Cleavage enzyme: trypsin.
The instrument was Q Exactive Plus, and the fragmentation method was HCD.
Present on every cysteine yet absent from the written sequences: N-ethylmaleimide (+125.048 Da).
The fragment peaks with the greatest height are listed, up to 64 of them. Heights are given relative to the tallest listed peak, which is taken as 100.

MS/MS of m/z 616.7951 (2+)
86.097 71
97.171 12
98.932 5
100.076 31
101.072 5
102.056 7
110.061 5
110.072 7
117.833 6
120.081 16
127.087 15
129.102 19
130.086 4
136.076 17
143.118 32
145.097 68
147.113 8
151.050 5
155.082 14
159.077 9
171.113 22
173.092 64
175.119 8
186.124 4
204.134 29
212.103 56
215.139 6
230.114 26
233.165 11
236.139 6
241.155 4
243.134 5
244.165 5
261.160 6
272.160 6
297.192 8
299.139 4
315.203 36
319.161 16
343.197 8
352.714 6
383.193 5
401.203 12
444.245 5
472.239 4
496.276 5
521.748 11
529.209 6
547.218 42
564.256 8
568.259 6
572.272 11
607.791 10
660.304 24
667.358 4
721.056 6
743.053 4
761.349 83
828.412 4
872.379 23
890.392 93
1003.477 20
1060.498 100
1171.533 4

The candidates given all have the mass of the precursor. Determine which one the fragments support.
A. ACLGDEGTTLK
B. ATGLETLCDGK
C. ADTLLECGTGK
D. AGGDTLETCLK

Option B, ATGLETLCDGK. The b and y ions that match come to 1 for A, 13 for B, 3 for C and 1 for D.

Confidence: very high
Assignments:
- immonium L/I, 86.10
- immonium E, 102.06
- y1-H2O, 129.10
- y1-NH3, 130.09
- int. GL-CO, 143.12
- a2, 145.10
- y1, 147.11
- b2-H2O, 155.08
- int. TG, 159.08
- int. GL, 171.11
- b2, 173.09
- y2-H2O, 186.12
- y2, 204.13
- b3-H2O, 212.10
- int. TL, 215.14
- b3, 230.11
- int. LE, 243.13
- int. TGL, 272.16
- a4, 315.20
- y3, 319.16
- b4, 343.20
- int. TGLE, 401.20
- a5, 444.25
- b5, 472.24
- y9-H2O++, 521.75
- y4-H2O, 529.21
- y4, 547.22
- y10-H2O++, 572.27
- parent-H2O++, 607.79
- y5, 660.30
- y6, 761.35
- y7-H2O, 872.38
- y7, 890.39
- y8, 1003.48
- y9, 1060.50